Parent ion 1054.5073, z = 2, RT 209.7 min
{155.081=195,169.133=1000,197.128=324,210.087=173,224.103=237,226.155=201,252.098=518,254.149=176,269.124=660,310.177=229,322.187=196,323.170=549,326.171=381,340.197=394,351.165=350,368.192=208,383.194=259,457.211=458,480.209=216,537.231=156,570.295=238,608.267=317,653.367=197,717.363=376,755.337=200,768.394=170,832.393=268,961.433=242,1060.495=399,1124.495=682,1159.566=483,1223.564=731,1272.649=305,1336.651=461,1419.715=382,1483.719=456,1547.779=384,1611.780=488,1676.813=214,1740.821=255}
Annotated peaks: 310.177 [y2 +YK], 457.211 [y3 +M[+15.9949]], 570.295 [y4 +L], 717.363 [y5 +F], 832.393 [y6 +D], 961.433 [y7 +E], 1124.495 [y8 +Y], 1223.564 [y9 +V], 1336.651 [y10 +I], 1483.719 [y11 +F], 1611.780 [y13 +GA], 1740.821 [y14 +E], 269.124 [b3 +NGP], 368.192 [b4 +V], 653.367 [y5-CH4SO], 768.394 [y6-CH4SO], 1060.495 [y8-CH4SO], 1159.566 [y9-CH4SO], 1272.649 [y10-CH4SO], 1419.715 [y11-CH4SO], 1547.779 [y13-CH4SO], 1676.813 [y14-CH4SO], 252.098 [b3-NH3], 351.165 [b4-NH3], 480.209 [b5-NH3], 537.231 [b6-NH3], 608.267 [b7-NH3], 755.337 [b8-NH3], 340.197 [a4], 155.081 [GP internal], 169.133 [PV-CO internal], 197.128 [PV internal], 254.149 [GPV internal], 326.171 [PVE internal], 383.194 [GPVE internal]
Sequence: NGPVEGAFIVYEDFLM[+15.9949]YK
Confidence: 0.99
Molecular formula: C99H142N20O29S
Error: +1.3 ppm
Share of listed intensity explained: 90%
Cleavages seen: 13 of 17
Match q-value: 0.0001
Protein's organism: Taeniopygia guttata
Precursor neutral mass: 2107.000 Da

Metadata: The sample comes from Taeniopygia guttata. Sample details: run type: fraction series; extract: RIPA buffer protein extract, SDS-PAGE in-gel tryptic digest. Proteins were digested with trypsin. The peptide ions were fragmented by HCD; the mass spectrometer was Q Exactive.